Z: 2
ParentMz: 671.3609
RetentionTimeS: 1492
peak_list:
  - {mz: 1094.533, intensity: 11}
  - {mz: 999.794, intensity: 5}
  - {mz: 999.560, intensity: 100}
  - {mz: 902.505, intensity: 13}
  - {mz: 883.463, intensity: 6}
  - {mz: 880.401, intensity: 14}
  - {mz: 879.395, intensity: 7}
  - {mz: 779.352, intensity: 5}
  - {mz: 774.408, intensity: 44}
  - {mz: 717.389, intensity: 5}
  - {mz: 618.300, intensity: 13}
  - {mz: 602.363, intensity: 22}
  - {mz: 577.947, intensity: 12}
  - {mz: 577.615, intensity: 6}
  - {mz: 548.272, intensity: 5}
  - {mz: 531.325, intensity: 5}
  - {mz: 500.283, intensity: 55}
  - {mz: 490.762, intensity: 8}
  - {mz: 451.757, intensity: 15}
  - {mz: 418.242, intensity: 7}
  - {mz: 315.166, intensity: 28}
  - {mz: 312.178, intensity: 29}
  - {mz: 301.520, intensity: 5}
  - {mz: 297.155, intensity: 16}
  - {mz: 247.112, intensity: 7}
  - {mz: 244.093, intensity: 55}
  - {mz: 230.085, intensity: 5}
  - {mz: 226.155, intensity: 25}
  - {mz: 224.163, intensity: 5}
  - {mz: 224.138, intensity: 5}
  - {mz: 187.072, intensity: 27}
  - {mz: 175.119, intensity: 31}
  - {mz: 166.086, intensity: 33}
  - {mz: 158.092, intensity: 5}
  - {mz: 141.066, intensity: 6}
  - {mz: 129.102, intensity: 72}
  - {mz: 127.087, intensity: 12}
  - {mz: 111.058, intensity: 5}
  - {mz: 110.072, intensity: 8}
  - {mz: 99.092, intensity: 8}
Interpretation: GEGVPKGDALATAR 99%
Molecular formula: C56H96N18O20; Precursor mass error: +1.8 ppm; Cleavages seen: 10 of 13
Identified fragments: 158.09 is y1-NH3+, 175.12 is y1+, 187.07 is b2+, 226.16 is int PK, 244.09 is b3+, 418.24 is y4+, 451.76 is y9++, 500.28 is y10++, 531.33 is y5+, 602.36 is y6+, 717.39 is y7+, 774.41 is y8+, 902.51 is y9+, 999.56 is y10+

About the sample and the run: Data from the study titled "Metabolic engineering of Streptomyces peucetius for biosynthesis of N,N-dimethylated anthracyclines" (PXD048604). Organism: Streptomyces peucetius subsp. caesius. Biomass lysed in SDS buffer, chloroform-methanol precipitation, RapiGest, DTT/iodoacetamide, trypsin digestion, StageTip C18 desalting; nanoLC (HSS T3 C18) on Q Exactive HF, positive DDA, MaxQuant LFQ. Proteins were subjected to digestion with trypsin. The instrument was Q Exactive HF, and the fragmentation method was HCD.